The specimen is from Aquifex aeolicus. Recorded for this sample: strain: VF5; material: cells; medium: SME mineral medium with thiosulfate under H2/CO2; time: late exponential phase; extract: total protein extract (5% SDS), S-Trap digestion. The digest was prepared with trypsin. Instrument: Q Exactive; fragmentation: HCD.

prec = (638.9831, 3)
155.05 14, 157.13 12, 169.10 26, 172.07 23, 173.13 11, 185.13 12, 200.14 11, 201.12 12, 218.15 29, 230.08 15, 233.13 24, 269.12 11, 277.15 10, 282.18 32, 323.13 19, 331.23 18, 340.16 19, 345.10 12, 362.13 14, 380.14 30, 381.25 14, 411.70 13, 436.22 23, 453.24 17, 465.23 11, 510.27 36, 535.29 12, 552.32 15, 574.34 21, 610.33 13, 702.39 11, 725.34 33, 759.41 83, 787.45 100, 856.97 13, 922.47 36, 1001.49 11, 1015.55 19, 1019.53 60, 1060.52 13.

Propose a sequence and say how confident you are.
  GNPALVNDDPYGQGWIAK (99%)

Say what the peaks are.
155.05 b2-NH3 | 157.13 int(AL-CO) | 169.10 int(PA) | 172.07 b2 | 185.13 int(AL) | 200.14 y2-H2O | 201.12 y2-NH3 | 218.15 y2 | 230.08 int(ND) | 269.12 b3 | 282.18 int(PAL) | 323.13 b4-NH3 | 331.23 y3 | 340.16 b4 | 345.10 int(NDD) | 381.25 int(PALV) | 436.22 b5-NH3 | 453.24 b5 | 510.27 y9++ | 535.29 b6-NH3 | 552.32 b6 | 574.34 y5 | 702.39 y6 | 759.41 y7 | 922.47 y8 | 1019.53 y9